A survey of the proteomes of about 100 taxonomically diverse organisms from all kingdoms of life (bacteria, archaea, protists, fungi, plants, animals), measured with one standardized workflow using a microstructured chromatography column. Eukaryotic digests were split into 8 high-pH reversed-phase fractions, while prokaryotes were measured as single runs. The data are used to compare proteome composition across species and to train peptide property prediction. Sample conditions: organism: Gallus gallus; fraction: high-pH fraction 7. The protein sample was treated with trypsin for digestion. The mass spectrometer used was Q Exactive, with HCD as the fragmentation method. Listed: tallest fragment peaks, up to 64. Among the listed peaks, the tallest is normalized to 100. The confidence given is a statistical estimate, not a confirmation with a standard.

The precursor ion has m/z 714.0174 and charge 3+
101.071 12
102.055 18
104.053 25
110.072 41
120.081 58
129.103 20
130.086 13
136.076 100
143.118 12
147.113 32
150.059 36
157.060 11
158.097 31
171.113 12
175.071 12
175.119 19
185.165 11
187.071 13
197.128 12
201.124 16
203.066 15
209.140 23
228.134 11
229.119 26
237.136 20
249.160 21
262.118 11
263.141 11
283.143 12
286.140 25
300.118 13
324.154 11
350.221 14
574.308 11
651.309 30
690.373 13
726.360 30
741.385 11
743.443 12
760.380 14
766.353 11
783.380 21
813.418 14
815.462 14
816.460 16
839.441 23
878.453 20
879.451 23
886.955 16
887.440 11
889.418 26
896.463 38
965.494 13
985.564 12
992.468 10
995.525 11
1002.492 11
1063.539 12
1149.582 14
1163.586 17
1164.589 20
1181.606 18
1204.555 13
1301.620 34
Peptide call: HVINFDLPSDIEE[Carbamidomethyl]YVHR (75%); or HVINFDLPSDIEEYVH[Carbamidomethyl]R (10%)
Positional isomers that this scan does not fully resolve.
Observed mass: 2139.030 Da
Assigned peaks (best match):
101.071 12 none
102.055 18 imm E
104.053 25 none
110.072 41 imm H
120.081 58 imm F
129.103 20 none
130.086 13 none
136.076 100 imm Y
143.118 12 none
147.113 32 none
150.059 36 none
157.060 11 none
158.097 31 none
171.113 12 none
175.071 12 none
175.119 19 y1+
185.165 11 none
187.071 13 none
197.128 12 none
201.124 16 none
203.066 15 none
209.140 23 a2+
228.134 11 none
229.119 26 none
237.136 20 b2+
249.160 21 none
262.118 11 none
263.141 11 none
283.143 12 none
286.140 25 none
300.118 13 int PSD
324.154 11 none
350.221 14 b3+
574.308 11 y4+
651.309 30 y10++
690.373 13 none
726.360 30 b6+
741.385 11 none
743.443 12 none
760.380 14 y5+
766.353 11 none
783.380 21 none
813.418 14 none
815.462 14 none
816.460 16 none
839.441 23 b7+
878.453 20 none
879.451 23 none
886.955 16 none
887.440 11 none
889.418 26 y6+
896.463 38 none
965.494 13 none
985.564 12 none
992.468 10 none
995.525 11 none
1002.492 11 y7+
1063.539 12 none
1149.582 14 none
1163.586 17 none
1164.589 20 none
1181.606 18 none
1204.555 13 y9+
1301.620 34 y10+